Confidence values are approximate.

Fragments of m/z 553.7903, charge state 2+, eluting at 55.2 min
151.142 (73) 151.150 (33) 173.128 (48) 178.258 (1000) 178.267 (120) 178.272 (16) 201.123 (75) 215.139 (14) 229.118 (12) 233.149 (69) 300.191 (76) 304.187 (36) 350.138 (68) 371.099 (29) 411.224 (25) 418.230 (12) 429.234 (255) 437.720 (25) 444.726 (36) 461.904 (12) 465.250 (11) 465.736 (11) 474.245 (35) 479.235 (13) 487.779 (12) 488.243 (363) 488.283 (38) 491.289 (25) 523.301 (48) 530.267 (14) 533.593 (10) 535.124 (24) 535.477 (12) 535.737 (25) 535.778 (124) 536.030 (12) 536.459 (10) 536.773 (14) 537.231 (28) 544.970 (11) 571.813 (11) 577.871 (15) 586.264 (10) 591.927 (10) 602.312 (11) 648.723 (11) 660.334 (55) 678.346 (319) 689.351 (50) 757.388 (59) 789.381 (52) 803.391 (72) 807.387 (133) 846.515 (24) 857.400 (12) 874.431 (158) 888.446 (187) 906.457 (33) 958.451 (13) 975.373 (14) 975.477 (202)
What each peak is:
233.149	y2
304.187	y3
418.230	y4
678.346	y6
807.387	y7
906.457	y8
201.123	b2
300.191	b3
429.234	b4
689.351	b6
803.391	b7
874.431	b8
975.477	b9
215.139	y2-H2O
660.334	y6-H2O
789.381	y7-H2O
888.446	y8-H2O
411.224	b4-H2O
857.400	b8-NH3
958.451	b9-NH3
173.128	a2
229.118	internal-VE
Putative peptide: TVVEPYNATL
Probability: 99%
Also possible: none
Modified residues: none
Precursor mass error: +0.5 ppm
Matched intensity: 44%
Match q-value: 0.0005
Observed mass: 1105.566 Da
Order taken from the database: T1-V2, P5-Y6

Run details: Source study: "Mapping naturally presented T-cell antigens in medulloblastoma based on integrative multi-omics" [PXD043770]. Taxonomy: Homo sapiens. Recorded for this sample: material: brain tumor tissue; clinical group: medulloblastoma; extract: HLA class I immunoprecipitation (W6/32). The peptides under study were measured in the absence of a protease digestion step. Note that the data were acquired on Orbitrap Fusion Lumos with CID fragmentation.